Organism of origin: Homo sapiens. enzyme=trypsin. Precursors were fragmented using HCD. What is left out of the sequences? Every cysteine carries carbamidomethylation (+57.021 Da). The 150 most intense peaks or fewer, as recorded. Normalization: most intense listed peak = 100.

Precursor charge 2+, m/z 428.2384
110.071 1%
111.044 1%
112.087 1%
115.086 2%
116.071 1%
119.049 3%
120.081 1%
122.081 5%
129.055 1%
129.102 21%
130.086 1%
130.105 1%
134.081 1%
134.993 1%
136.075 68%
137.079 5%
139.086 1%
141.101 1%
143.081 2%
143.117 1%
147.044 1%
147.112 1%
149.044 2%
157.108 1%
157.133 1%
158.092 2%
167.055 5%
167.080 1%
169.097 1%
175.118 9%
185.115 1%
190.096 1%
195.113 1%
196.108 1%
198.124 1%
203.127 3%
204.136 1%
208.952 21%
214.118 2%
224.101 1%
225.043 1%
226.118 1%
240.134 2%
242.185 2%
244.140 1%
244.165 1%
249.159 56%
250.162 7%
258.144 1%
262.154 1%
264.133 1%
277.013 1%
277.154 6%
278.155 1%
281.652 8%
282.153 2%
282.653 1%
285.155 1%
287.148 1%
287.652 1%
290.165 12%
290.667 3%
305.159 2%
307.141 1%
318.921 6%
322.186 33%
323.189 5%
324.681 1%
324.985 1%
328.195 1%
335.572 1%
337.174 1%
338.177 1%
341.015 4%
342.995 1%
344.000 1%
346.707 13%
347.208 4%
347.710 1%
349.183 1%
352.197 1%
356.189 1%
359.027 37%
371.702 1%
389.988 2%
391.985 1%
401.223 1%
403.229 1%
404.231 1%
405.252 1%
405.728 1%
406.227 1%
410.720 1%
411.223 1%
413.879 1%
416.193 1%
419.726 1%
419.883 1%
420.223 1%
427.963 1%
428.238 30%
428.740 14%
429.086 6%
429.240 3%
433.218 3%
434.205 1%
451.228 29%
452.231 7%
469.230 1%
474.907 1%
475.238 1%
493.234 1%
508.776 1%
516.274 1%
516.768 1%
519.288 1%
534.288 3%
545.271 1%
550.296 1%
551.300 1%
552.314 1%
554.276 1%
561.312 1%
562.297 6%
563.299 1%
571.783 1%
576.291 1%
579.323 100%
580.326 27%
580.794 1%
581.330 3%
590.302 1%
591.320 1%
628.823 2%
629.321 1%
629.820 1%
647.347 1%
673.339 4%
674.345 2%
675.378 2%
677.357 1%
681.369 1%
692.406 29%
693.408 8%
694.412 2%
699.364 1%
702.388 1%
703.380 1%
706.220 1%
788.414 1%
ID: YLKEFR, 99%
Formula: C41H62N10O10; Precursor error: -3.3 ppm; Explained intensity: 75%; Residues whose order the peaks leave open: none
Peak identities:
112.087,imm R-NH3
120.081,imm F
136.075,imm Y
137.079,imm Y isotope
157.108,y1-H2O
158.092,y1-NH3
175.118,y1
240.134,internal KE-H2O
242.185,internal LK
249.159,a2
250.162,a2 isotope
258.144,internal KE
277.154,b2
278.155,b2 isotope
281.652,y4-NH3 2+
282.153,y4-NH3 2+ isotope
282.653,y4-NH3 2+ 2nd isotope
290.165,y4 2+
290.667,y4 2+ isotope
305.159,y2-NH3
322.186,y2
323.189,y2 isotope
346.707,y5 2+
347.208,y5 2+ isotope
347.710,y5 2+ 2nd isotope
405.252,b3
419.726,p-NH3 2+
428.238,p 2+
428.740,p 2+ isotope
429.240,p 2+ 2nd isotope
433.218,y3-H2O
434.205,y3-NH3
451.228,y3
452.231,y3 isotope
516.274,b4-H2O
534.288,b4
561.312,y4-H2O
562.297,y4-NH3
563.299,y4-NH3 isotope
579.323,y4
580.326,y4 isotope
581.330,y4 2nd isotope
675.378,y5-NH3
692.406,y5
693.408,y5 isotope
694.412,y5 2nd isotope